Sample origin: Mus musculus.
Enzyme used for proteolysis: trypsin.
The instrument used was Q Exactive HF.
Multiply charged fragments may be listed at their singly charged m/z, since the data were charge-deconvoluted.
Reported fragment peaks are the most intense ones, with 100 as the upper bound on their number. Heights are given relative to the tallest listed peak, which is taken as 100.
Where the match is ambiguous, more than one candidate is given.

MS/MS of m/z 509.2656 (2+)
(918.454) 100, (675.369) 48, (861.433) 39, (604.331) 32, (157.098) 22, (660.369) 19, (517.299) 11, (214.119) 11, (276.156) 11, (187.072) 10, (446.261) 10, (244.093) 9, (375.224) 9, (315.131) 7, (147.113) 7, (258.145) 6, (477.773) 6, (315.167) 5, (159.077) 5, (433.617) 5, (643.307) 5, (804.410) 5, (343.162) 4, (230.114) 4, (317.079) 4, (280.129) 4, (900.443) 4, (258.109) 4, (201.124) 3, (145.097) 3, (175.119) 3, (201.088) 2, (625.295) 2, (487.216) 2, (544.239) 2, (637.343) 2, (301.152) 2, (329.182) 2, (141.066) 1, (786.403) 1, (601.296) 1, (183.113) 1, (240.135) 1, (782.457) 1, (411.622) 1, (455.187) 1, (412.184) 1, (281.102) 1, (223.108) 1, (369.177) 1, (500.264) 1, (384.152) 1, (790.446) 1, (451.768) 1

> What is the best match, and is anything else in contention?
VGGEASAAVEK
Probability correct: 99%

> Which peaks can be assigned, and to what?
141.066	internal AS-H2O
147.113	y(1)
157.098	b(2)
159.077	internal AS
187.072	internal GE
201.088	internal EA
214.119	b(3)
230.114	internal ASA
244.093	internal GGE
258.109	internal GEA
258.145	y(2)-H2O
276.156	y(2)
301.152	internal ASAA
315.131	internal GGEA
315.167	a(4)
329.182	y(7)-H2O 2+
343.162	b(4)
375.224	y(3)
446.261	y(4)
500.264	prec-H2O 2+
517.299	y(5)
604.331	y(6)
625.295	b(8)-H2O
643.307	b(8)
675.369	y(7)
786.403	y(8)-H2O
804.410	y(8)
861.433	y(9)
900.443	y(10)-H2O
918.454	y(10)

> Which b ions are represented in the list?
b2, b3, b4 and b8.

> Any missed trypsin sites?
Count: 0.

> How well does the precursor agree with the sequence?
Expected m/z 509.2642; deviation +2.8 ppm.

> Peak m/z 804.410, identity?
Identity of m/z 804.410: y(8) - the last 8 residues (EASAAVEK), charge 1+.